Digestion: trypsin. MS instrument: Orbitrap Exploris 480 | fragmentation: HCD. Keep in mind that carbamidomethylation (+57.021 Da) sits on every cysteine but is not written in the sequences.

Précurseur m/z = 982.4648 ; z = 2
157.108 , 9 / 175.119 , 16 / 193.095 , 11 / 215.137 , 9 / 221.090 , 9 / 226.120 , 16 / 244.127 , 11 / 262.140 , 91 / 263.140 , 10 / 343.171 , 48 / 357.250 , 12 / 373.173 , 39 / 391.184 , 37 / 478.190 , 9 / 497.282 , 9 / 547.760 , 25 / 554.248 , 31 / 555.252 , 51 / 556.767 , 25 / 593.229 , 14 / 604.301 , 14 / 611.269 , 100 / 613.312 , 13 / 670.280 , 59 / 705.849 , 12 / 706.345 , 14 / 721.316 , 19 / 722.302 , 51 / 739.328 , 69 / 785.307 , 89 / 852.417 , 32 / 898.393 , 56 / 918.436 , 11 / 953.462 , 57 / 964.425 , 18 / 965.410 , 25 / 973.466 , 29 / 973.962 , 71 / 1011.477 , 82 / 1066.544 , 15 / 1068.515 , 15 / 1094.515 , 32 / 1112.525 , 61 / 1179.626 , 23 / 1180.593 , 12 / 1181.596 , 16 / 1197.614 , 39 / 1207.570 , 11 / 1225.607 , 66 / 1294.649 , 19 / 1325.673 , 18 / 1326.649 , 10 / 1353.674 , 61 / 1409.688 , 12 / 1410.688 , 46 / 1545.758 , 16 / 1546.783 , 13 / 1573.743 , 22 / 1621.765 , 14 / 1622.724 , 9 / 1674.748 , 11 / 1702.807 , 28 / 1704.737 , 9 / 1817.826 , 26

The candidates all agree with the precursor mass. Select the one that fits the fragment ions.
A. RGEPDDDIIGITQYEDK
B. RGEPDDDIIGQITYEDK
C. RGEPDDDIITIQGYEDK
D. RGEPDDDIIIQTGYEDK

C, which is RGEPDDDIITIQGYEDK. b and y ion matches: 22 for A, 21 for B, 28 for C and 22 for D.

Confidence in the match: 99%
Explained peaks: 262.140 (y2+), 391.184 (y3+), 554.248 (y4+), 611.269 (y5+), 739.328 (y6+), 852.417 (y7+), 953.462 (y8+), 1066.544 (y9+), 1179.626 (y10+), 1294.649 (y11+), 1409.688 (y12+), 1621.765 (y14+), 343.171 (b3+), 555.252 (b5+), 670.280 (b6+), 785.307 (b7+), 898.393 (b8+), 1011.477 (b9+), 1112.525 (b10+), 556.767 (b10++), 1225.607 (b11+), 613.312 (b11++), 1353.674 (b12+), 1410.688 (b13+), 705.849 (b13++), 1573.743 (b14+), 1702.807 (b15+), 1817.826 (b16+), 244.127 (y2-H2O+), 373.173 (y3-H2O+), 721.316 (y6-H2O+), 722.302 (y6-NH3+), 1094.515 (b10-H2O+), 547.760 (b10-H2O++), 604.301 (b11-H2O++), 1197.614 (a11+), 1325.673 (a12+), 1545.758 (a14+), 973.466 (precursor-H2O++), 973.962 (precursor-NH3++), 215.137 (internal IT), 706.345 (b13++ M+1)